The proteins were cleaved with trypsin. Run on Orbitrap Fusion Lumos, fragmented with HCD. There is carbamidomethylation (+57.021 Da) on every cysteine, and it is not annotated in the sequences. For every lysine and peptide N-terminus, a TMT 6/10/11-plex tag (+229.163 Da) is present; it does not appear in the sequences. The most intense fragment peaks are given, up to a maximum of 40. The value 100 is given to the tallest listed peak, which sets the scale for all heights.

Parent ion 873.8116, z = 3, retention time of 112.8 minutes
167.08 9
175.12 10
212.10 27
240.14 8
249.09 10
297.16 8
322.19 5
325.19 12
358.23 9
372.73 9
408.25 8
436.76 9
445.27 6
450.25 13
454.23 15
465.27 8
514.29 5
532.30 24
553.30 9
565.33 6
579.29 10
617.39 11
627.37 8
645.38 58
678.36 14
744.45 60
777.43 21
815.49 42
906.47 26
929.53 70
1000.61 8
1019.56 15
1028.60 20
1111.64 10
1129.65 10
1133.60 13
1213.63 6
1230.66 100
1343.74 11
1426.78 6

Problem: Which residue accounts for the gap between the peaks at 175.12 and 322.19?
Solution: Taking the difference yields 147.07, in agreement with phenylalanine (F), residue mass 147.07.

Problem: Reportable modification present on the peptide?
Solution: Yes. To be listed: oxidation on M11.

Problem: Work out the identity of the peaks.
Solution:
175.12: y1 +R
322.19: y2 +F
450.25: y3 +Q
579.29: y4 +E
678.36: y5 +V
777.43: y6 +V
906.47: y7 +E
1019.56: y8 +I
1133.60: y9 +N
1230.66: y10 +P
1343.74: y11 +L
358.23: b1 +Q
445.27: b2 +S
532.30: b3 +S
645.38: b4 +I
744.45: b5 +V
815.49: b6 +A
929.53: b8 +GG
1028.60: b9 +V
1129.65: b10 +T
1213.63: y10-NH3
1426.78: y12-CH4SO
514.29: b3-H2O
627.37: b4-H2O
1111.64: b10-H2O
617.39: a4
1000.61: a9
212.10: internal PN
249.09: internal TM[+15.9949]
325.19: internal LPN
454.23: internal PNIE
553.30: internal PNIEV

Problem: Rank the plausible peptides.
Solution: QSSIVAGGVTM[+15.9949]LPNIEVVEQFR
Probability: 99%